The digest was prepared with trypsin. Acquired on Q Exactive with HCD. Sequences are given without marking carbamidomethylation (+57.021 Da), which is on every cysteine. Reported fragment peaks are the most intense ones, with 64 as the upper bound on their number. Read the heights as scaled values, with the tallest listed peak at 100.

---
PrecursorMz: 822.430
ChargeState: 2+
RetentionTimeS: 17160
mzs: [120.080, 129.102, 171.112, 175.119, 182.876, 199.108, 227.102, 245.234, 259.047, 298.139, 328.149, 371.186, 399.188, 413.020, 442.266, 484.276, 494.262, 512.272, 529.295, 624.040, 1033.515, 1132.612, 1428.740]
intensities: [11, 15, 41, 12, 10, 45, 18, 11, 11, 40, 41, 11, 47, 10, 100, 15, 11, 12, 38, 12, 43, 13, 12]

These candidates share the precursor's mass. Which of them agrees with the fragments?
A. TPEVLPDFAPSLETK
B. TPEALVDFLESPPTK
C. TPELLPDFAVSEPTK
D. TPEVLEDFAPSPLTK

Result: B, TPEALVDFLESPPTK. Per candidate, the matched b and y ions number 2 for A, 7 for B, 2 for C and 2 for D.

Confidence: 0.99
Marked peaks:
442.266 y_4
399.188 b_4
199.108 b_2
1033.515 y_9
171.112 a_2
328.149 b_3
298.139 int(PEA)
529.295 y_5
227.102 int(PE)
129.102 y_1-H2O
484.276 a_5
512.272 b_5
1428.740 y_13-NH3
494.262 b_5-H2O
120.080 imm F